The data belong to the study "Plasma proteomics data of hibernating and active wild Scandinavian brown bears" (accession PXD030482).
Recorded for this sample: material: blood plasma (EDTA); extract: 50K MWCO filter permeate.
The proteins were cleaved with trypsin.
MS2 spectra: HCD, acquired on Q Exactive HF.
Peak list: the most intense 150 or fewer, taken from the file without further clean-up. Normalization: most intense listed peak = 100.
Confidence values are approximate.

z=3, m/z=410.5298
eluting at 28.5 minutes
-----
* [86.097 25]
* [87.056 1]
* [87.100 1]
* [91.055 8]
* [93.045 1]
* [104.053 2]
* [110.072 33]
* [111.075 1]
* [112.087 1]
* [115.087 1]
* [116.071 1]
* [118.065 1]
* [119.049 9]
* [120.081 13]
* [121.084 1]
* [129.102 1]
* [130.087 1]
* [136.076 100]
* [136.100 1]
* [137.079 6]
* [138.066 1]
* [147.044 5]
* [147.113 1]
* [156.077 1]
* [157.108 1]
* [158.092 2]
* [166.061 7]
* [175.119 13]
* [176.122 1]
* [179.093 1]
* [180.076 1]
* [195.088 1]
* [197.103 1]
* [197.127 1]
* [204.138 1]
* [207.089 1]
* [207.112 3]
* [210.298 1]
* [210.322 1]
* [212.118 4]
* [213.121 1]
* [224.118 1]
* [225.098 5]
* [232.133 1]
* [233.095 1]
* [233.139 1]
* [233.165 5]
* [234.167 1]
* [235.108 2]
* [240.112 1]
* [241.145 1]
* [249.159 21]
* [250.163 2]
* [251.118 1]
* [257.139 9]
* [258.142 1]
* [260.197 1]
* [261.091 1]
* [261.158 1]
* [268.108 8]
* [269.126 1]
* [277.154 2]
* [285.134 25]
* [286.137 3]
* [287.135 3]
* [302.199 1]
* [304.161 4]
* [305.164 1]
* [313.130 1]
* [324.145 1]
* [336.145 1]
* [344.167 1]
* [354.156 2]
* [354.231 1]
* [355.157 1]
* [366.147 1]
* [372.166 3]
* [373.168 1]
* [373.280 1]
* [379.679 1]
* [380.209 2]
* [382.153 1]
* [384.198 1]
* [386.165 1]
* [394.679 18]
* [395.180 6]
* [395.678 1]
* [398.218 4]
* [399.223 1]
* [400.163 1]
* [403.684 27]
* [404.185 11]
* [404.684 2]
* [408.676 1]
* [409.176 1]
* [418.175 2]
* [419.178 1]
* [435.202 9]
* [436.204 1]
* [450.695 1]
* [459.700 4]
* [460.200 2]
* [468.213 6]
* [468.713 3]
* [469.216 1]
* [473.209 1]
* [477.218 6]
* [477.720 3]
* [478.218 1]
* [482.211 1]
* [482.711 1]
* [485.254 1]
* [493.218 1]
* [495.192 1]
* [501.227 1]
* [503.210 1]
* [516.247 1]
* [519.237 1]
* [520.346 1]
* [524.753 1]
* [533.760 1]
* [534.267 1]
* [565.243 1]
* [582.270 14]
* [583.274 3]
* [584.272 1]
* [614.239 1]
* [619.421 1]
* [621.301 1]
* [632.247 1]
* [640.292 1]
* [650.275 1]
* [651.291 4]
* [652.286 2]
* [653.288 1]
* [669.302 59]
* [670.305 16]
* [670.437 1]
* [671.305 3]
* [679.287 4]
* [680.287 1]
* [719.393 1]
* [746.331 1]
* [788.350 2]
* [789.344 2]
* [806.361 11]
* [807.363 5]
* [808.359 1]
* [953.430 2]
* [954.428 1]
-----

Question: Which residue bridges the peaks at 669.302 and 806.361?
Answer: Observed 137.059, residue mass 137.059, matched to histidine (H).

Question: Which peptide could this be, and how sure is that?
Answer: {"YIFHSFMER": 0.99}

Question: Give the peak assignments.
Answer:
175.12 → y1
304.16 → y2
435.20 → y3
582.27 → y4
669.30 → y5
806.36 → y6
403.68 → y6^2+
953.43 → y7
477.22 → y7^2+
533.76 → y8^2+
277.15 → b2
157.11 → y1-H2O
158.09 → y1-NH3
287.14 → y2-NH3
418.18 → y3-NH3
565.24 → y4-NH3
651.29 → y5-H2O
788.35 → y6-H2O
394.68 → y6-H2O^2+
468.21 → y7-H2O^2+
524.75 → y8-H2O^2+
249.16 → a2
197.10 → internal HS-CO
207.09 → internal HS-H2O
207.11 → internal SF-CO
225.10 → internal HS
233.10 → internal ME-CO
233.17 → internal IF-CO
235.11 → internal SF
257.14 → internal FH-CO
261.09 → internal ME
261.16 → internal IF
285.13 → internal FH
354.16 → internal FHS-H2O
366.15 → internal SFM
372.17 → internal FHS
398.22 → internal IFH
485.25 → internal IFHS
495.19 → internal SFME
503.21 → internal HSFM
519.24 → internal FHSF
86.10 → immonium L/I
104.05 → immonium M
110.07 → immonium H
112.09 → immonium R-NH3
120.08 → immonium F
136.08 → immonium Y
87.10 → immonium L/I isotope
111.08 → immonium H isotope
121.08 → immonium F isotope
137.08 → immonium Y isotope
176.12 → y1 isotope
234.17 → internal IF-CO isotope
250.16 → a2 isotope
258.14 → internal FH-CO isotope
286.14 → internal FH isotope
305.16 → y2 isotope
355.16 → internal FHS-H2O isotope
373.17 → internal FHS isotope
395.18 → y6-H2O^2+ isotope
395.68 → y6-H2O^2+ 2nd isotope
399.22 → internal IFH isotope
404.19 → y6^2+ isotope
404.68 → y6^2+ 2nd isotope
419.18 → y3-NH3 isotope
436.20 → y3 isotope
468.71 → y7-H2O^2+ isotope
469.22 → y7-H2O^2+ 2nd isotope
477.72 → y7^2+ isotope
478.22 → y7^2+ 2nd isotope
583.27 → y4 isotope
584.27 → y4 2nd isotope
670.31 → y5 isotope
671.31 → y5 2nd isotope
807.36 → y6 isotope
808.36 → y6 2nd isotope
954.43 → y7 isotope

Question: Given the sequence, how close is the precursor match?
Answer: Compared with the calculated m/z (410.5306), the error amounts to -1.9 ppm.

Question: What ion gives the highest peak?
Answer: m/z 136.076 is labelled immonium Y, which refers to the immonium ion of tyrosine.

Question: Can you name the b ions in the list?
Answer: b2.

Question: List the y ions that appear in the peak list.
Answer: y1, y2, y3, y4, y5, y6, y7 and y8.